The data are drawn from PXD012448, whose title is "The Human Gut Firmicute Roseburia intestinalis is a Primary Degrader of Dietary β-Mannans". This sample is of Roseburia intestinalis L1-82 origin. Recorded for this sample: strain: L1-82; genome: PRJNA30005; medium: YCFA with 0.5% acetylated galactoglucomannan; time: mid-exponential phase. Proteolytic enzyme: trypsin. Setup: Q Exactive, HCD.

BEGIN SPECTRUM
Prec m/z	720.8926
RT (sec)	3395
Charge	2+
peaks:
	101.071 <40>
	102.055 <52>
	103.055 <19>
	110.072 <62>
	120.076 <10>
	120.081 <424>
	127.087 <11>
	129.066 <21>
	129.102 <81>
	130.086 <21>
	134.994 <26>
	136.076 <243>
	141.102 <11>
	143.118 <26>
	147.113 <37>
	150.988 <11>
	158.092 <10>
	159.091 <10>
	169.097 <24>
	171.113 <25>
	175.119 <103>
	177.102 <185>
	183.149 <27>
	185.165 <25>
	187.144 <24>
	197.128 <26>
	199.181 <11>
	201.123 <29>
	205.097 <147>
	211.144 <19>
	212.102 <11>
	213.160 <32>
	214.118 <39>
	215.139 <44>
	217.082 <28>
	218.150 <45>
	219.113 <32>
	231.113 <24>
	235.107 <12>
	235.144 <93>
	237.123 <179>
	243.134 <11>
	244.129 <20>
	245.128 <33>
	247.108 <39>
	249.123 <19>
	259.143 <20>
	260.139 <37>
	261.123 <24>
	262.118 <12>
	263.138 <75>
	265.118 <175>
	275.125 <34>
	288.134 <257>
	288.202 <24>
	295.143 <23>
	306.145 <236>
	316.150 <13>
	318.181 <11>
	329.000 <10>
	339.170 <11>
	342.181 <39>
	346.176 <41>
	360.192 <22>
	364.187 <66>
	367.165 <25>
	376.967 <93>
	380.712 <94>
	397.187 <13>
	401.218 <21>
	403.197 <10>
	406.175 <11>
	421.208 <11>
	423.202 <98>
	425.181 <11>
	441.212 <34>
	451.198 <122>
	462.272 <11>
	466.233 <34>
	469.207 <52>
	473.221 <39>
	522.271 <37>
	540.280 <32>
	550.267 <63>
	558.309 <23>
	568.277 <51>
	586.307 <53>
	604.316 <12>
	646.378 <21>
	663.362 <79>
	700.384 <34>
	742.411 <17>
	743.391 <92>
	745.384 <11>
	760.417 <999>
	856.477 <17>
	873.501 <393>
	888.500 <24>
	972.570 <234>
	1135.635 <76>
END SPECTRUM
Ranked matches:
1. GFTYVIPPFMIR 0.99
Formula: C71H105N15O15S
Calculated monoisotopic mass: 1439.7635 Da
Error: +4.9 ppm
Matched intensity: 76%
Backbone bonds with an ion: 8 of 11
Source protein: Serine--tRNA ligase (serS, C7G6M6)
Position in protein: 193-204
Peak labels: y1 (175.119), y2 (288.202), y5 (663.362), y6 (760.417), y6++ (380.712), y7 (873.501), y8 (972.570), y9 (1135.635), b2 (205.097), b3 (306.145), b4 (469.207), b5 (568.277), y1-NH3 (158.092), y6-NH3 (743.391), y7-NH3 (856.477), b3-H2O (288.134), b4-H2O (451.198), b5-H2O (550.267), a2 (177.102), a4 (441.212), a5 (540.280), int IP-CO (183.149), int VI-CO (185.165), int IP (211.144), int VI (213.160), int FT-H2O (231.113), int YV-CO (235.144), int TY-CO (237.123), int PF (245.128), int TY-H2O (247.108), int FT (249.123), int YV (263.138), int TY (265.118), int PPF (342.181), int TYV-H2O (346.176), int TYV (364.187), int PPFM (473.221), int PPFMI (586.307), imm(F) (120.081), imm(Y) (136.076)